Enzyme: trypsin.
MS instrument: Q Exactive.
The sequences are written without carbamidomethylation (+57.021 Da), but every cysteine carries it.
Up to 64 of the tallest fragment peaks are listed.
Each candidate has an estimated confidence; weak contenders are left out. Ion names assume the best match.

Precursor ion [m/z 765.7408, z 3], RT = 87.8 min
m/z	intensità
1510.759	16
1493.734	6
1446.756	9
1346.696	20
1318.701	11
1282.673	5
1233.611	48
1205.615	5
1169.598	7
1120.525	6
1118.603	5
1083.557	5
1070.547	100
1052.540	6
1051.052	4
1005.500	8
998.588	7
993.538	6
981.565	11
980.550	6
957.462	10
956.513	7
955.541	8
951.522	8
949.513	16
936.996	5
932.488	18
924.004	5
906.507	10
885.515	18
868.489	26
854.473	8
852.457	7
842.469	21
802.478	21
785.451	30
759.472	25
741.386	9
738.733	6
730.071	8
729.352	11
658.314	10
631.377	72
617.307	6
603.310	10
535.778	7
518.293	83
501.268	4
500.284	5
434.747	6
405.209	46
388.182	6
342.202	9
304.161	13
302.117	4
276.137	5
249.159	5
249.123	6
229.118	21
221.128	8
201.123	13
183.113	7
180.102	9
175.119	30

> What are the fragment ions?
y1+ +R = 175.119, y2+ +E = 304.161, y3+ +T = 405.209, y4+ +L = 518.293, y5+ +I = 631.377, y6+ +K(carb) = 802.478, y7+ +M(ox) = 949.513, b2+ +LD = 229.118, b3+ +L = 342.202, b7+ = 741.386, b8+ +L = 854.473, b10+ +TD = 1070.547, b10++ = 535.778, b11+ +Y = 1233.611, b11++ = 617.307, b12+ +L = 1346.696, b13+ +M(ox) = 1493.734, y3-NH3+ = 388.182, y4-H2O+ = 500.284, y4-NH3+ = 501.268, y6-NH3+ = 785.451, y7-CH4SO+ = 885.515, y7-NH3+ = 932.488, b10-H2O+ = 1052.540, b16-H2O++ = 936.996, a2+ = 201.123, a11+ = 1205.615, a12+ = 1318.701

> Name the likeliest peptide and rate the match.
LDLAGRDLTDYLM(ox)K(carb)ILTER (good, 90%)

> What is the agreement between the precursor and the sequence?
The calculated m/z comes out at 765.7386, for an error of +2.8 ppm.

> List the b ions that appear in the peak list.
b2, b3, b7, b8, b10, b11, b12 and b13.

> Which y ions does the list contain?
y1, y2, y3, y4, y5, y6 and y7.